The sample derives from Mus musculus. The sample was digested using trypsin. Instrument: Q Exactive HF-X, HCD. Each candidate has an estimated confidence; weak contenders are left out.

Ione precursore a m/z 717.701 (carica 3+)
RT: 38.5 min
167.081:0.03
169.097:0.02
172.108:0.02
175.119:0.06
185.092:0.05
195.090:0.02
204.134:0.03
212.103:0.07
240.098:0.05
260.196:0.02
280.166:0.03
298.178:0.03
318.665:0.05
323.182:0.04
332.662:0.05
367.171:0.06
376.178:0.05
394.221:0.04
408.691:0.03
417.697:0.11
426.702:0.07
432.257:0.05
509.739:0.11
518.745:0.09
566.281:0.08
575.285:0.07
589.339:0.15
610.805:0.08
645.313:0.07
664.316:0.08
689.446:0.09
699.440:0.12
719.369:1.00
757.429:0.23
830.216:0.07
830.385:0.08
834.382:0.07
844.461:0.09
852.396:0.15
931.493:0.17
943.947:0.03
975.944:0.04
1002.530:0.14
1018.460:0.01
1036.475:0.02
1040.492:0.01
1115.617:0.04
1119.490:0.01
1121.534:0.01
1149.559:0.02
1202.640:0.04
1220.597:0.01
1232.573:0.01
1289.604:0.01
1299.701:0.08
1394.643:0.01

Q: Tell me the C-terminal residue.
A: Residue: lysine (K).

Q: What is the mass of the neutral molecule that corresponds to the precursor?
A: It is 2150.081 Da, since (m/z − 1.00728) × 3 gives that value.

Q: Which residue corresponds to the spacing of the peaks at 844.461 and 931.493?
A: With a residue mass of 87.032, serine (S) matches the gap of 87.032.

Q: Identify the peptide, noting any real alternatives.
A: ERGPSHSTPSLASSPAPTMIK 0.99

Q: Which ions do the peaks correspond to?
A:
260.196,y2
589.339,y5
757.429,y7
844.461,y8
931.493,y9
1002.530,y10
1115.617,y11
1202.640,y12
1299.701,y13
664.316,b6
332.662,b6 2+
376.178,b7 2+
852.396,b8
426.702,b8 2+
1036.475,b10
518.745,b10 2+
1149.559,b11
575.285,b11 2+
1220.597,b12
610.805,b12 2+
212.103,b4-NH3 2+
367.171,b7-H2O 2+
834.382,b8-H2O
417.697,b8-H2O 2+
509.739,b10-H2O 2+
566.281,b11-H2O 2+
645.313,b13-H2O 2+
167.081,internal-PS-H2O
169.097,internal-PA
185.092,internal-PS
280.166,internal-PSL-H2O
298.178,internal-PSL

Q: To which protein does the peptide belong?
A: Isoform 2 of Sal-like protein 3 (Sall3, Q62255-2), residues 990 to 1010.